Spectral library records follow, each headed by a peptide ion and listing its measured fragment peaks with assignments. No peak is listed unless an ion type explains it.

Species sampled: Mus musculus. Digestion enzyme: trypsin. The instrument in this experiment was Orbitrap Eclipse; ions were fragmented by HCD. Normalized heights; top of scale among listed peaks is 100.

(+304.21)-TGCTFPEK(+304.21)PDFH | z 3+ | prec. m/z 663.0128
110.071 [43.99] <imm(H)>
120.081 [51.66] <imm(F)>
156.077 [100.00] <y1>
185.092 [4.11] <int(PD-CO)>
199.108 [5.27] <int(PE-CO)>
213.087 [22.16] <int(PD)>
227.103 [5.11] <int(PE)>
285.135 [15.76] <y2-H2O>
303.146 [60.45] <y2>
305.215 [33.42] <tag ion>
360.156 [9.56] <int(PDF)>
406.262 [11.32] <b1>
418.172 [8.26] <y3>
463.284 [10.44] <b2>
497.215 [9.27] <y4-H2O>
515.225 [44.68] <y4>
538.298 [6.32] <a3>
562.352 [7.10] <int(EK(+304.21))>
566.293 [23.36] <b3>
587.315 [11.79] <y7(2+)>
639.346 [11.21] <a4>
645.389 [7.72] <int(K(+304.21)PD)>
649.330 [17.98] <b4-H2O>
659.405 [19.54] <int(PEK(+304.21))>
667.341 [58.50] <b4>
736.907 [39.43] <b8(2+)>
786.414 [22.39] <a5>
796.397 [10.66] <b5-H2O>
814.409 [47.19] <b5>
842.946 [28.98] <b10(2+)>
871.484 [16.56] <int(PEK(+304.21)PD)>
947.526 [7.35] <y5>
1018.552 [5.51] <int(PEK(+304.21)PDF)>
1040.504 [11.52] <b7>
1076.565 [4.02] <y6>
1173.620 [15.66] <y7>
Confidence: confident

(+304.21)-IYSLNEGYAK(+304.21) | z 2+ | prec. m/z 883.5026
305.214 [86.88] <tag ion>
390.303 [63.22] <a1>
418.298 [100.00] <b1>
451.320 [61.21] <y1>
522.357 [24.99] <y2>
581.361 [28.09] <b2>
668.394 [51.62] <b3>
742.439 [34.30] <y4>
781.479 [17.26] <b4>
871.487 [17.13] <y5>
895.519 [33.30] <b5>
985.530 [21.34] <y6>
1081.582 [19.86] <b7>
1185.633 [16.82] <y8>
1244.646 [21.40] <b8>
1348.704 [34.65] <y9>
Confidence: confident

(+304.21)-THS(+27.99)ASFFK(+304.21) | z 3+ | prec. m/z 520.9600
110.071 [36.50] <imm(H)>
120.081 [42.14] <imm(F)>
263.159 [8.86] <b2-H2O(2+)>
272.164 [78.91] <b2(2+)>
305.214 [15.95] <tag ion>
329.678 [72.27] <b3(2+)>
365.196 [19.37] <b4(2+)>
378.267 [5.99] <a1>
399.707 [100.00] <b5-H2O(2+)>
406.262 [57.32] <b1>
408.712 [35.30] <b5(2+)>
451.320 [85.21] <y1>
473.241 [3.67] <b6-H2O(2+)>
515.326 [4.53] <a2>
543.321 [14.93] <b2>
598.388 [79.35] <y2>
658.348 [6.08] <b3>
701.391 [4.51] <a4>
729.386 [6.39] <b4>
745.457 [19.57] <y3>
788.422 [4.31] <a5>
798.406 [8.67] <b5-H2O>
816.417 [9.20] <b5>
832.489 [16.61] <y4>
903.526 [3.95] <y5>
Confidence: probable